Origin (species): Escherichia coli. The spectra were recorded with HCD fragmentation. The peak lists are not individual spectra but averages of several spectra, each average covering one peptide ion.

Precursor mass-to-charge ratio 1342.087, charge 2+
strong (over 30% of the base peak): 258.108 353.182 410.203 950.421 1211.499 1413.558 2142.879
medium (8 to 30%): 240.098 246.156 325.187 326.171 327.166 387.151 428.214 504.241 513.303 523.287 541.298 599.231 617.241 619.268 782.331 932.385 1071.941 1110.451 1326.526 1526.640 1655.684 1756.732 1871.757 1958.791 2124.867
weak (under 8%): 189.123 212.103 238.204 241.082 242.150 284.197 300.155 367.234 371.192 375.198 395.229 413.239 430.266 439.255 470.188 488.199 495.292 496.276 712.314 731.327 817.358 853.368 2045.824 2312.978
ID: EQLGLPSSDTEISDTC(cam)PAYDEEAR - 0.99
PTMs: carbamidomethylation on C16; Molecular formula: C110H171N29O47S; Theoretical neutral mass: 2682.1603 Da; Order not fixed by the main ion series: E1-Q2, A23-R24
Peak labels: b2-H2O (240.098); b2-NH3 (241.082); internal-QL (242.150); y2 (246.156); b2 (258.108); internal-LGL (284.197); b3-H2O (353.182); b3 (371.192); y3 (375.198); internal-PSSD (387.151); b4-H2O (410.203); b4 (428.214); internal-PSSDT (488.199); y4 (504.241); a5 (513.303); b5-H2O (523.287); b5 (541.298); internal-PSSDTE (617.241); y5 (619.268); y6 (782.331); y7 (853.368); y8 (950.421); y19++ (1071.941); y9 (1110.451); y10 (1211.499); y11 (1326.526); y12 (1413.558); y13 (1526.640); y14 (1655.684); y15 (1756.732); y16 (1871.757); y17 (1958.791); y18 (2045.824); y19-H2O (2124.867); y19 (2142.879); y21 (2312.978)